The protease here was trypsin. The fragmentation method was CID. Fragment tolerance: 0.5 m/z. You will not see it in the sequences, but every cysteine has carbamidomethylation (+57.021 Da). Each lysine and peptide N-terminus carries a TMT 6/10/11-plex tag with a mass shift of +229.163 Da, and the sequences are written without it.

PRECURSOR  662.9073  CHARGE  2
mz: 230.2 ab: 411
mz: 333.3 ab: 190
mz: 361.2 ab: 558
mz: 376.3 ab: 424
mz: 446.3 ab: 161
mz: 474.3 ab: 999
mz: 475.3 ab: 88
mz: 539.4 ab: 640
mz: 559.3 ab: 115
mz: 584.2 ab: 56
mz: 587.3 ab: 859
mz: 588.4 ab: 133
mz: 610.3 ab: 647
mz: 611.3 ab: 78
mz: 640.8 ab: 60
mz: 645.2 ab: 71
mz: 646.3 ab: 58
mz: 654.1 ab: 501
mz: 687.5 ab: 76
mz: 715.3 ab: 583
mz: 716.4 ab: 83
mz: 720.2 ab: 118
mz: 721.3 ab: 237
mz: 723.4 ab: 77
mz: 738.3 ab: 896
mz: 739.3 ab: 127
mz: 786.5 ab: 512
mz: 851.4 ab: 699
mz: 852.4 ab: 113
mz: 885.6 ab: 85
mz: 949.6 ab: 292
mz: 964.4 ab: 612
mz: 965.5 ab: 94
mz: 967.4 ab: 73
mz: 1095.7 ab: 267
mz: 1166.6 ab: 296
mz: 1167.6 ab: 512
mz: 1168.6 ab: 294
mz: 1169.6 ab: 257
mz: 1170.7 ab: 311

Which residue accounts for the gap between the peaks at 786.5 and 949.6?
Delta = 163.1; match: tyrosine (Y) (residue mass 163.1).

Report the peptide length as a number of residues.
Peptide length = 7 residues.

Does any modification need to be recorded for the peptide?
The answer is no.

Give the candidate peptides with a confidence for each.
MLIQAYK [high]

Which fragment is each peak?
333.3 is a1; 361.2 is b1; 376.3 is y1; 446.3 is a2; 474.3 is b2; 475.3 is b2+i; 539.4 is y2; 559.3 is a3; 587.3 is b3; 588.4 is b3+i; 610.3 is y3; 611.3 is y3+i; 654.1 is precursor-H2O^2; 687.5 is a4; 715.3 is b4; 716.4 is b4+i; 721.3 is y4-NH3; 738.3 is y4; 739.3 is y4+i; 786.5 is b5; 851.4 is y5; 852.4 is y5+i; 949.6 is b6; 964.4 is y6; 965.5 is y6+i

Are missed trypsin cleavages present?
Missed sites: 0.

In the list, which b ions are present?
b1, b2, b3, b4, b5 and b6.

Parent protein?
Glutathione S-transferase LANCL1 (LANCL1, O43813), residues 285 to 291.

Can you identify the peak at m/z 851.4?
For m/z 851.4, the assignment is y5: the last 5 residues (IQAYK), charge 1+.